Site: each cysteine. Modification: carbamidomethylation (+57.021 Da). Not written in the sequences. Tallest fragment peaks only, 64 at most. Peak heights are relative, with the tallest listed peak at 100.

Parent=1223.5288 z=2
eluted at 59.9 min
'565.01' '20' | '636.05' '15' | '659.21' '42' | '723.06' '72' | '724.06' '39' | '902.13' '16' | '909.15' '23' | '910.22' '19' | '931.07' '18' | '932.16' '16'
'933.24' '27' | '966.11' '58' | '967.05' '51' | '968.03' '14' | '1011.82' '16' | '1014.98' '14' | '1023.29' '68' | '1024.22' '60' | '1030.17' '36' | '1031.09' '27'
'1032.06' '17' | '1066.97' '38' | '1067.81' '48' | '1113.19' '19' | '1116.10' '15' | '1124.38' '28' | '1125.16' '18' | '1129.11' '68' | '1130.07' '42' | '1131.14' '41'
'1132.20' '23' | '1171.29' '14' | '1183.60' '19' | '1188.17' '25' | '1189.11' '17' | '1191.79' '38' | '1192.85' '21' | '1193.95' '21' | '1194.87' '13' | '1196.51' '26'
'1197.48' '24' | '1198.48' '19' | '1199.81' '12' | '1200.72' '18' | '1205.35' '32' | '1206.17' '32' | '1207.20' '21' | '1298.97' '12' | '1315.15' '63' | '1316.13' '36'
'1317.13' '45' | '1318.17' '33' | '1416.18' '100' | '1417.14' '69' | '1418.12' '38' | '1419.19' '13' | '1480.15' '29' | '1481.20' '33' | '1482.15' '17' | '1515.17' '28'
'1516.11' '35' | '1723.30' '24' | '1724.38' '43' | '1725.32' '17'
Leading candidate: VVDSPCCLVTGEYGWSANM(ox)ER [99%]
Chemical formula: C102H156N28O36S3
Backbone bonds with an ion: 13 of 20
Peak identities: y12+ (1416.18); y6+ (723.06); y12+ 13C (1417.14); y17++ (1023.29); y9+ (1129.11); y11+ (1315.15); y8+ (966.11); b12+ (1317.13); y9+ 13C (1130.07); y6+ 13C (724.06); y18++ (1066.97); b9+ (1030.17); y11+ 13C (1316.13); b13+ 13C (1481.20); b12+ 13C (1318.17); b13+ (1480.15); y19++ (1124.38); y13+ (1515.17); b9+ 13C (1031.09); b11+ (1188.17); b15+ (1723.30); y7+ (909.15); y4+ (565.01); b10-H2O+ (1113.19); b8+ (931.07); b11+ 13C (1189.11); y5+ (636.05)

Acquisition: Digestion was done with trypsin. These are CID spectra. Fragment tolerance: 0.5 m/z.